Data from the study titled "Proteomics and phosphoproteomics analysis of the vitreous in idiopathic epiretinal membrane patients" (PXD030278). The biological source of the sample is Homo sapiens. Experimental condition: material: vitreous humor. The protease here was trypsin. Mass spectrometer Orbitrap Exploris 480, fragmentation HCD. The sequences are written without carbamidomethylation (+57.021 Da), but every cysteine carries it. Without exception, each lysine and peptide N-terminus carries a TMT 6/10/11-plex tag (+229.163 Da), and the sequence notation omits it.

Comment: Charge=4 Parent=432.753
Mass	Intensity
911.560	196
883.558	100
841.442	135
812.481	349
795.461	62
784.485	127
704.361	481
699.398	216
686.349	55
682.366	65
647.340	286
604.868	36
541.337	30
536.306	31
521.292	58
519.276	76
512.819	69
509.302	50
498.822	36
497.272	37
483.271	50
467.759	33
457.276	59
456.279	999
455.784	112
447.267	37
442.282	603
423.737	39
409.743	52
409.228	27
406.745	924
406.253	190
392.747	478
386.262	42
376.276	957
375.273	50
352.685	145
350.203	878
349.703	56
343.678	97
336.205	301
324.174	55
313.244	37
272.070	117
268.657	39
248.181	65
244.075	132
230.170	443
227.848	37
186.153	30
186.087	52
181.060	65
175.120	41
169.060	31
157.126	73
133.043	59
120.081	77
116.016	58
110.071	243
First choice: RPSEIVIGQ[-17.0265]CK
Confidence in the match: good
Mods: ammonia loss on Q9
Chemical formula: C70[13C]8H132N18[15N]2O21S
Bond coverage: 7 of 10
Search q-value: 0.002
From protein: Histidine-rich glycoprotein (HRG, P04196)
Protein positions: 96-106
Observed mass: 1726.983 Da
Order not fixed by the main ion series: R1-E4
Marked peaks: 456.279 (b6++) | 376.276 (y1+) | 406.745 (b5++) | 350.203 (b4++) | 704.361 (y4+) | 230.170 (tag ion) | 812.481 (b5+) | 647.340 (y3+) | 699.398 (b4+) | 911.560 (b6+) | 352.685 (y4++) | 244.075 (int(Q[-17.0265]C-CO)) | 784.485 (a5+) | 272.070 (int(Q[-17.0265]C)) | 883.558 (a6+) | 519.276 (y2-NH3+) | 512.819 (b7++) | 682.366 (b4-NH3+) | 795.461 (b5-NH3+) | 133.043 (immonium C(cam)) | 324.174 (y3++) | 686.349 (y4-H2O+) | 268.657 (y2++) | 536.306 (y2+) | 169.060 (int(GQ[-17.0265])) | 541.337 (b8++) | 409.228 (y5++)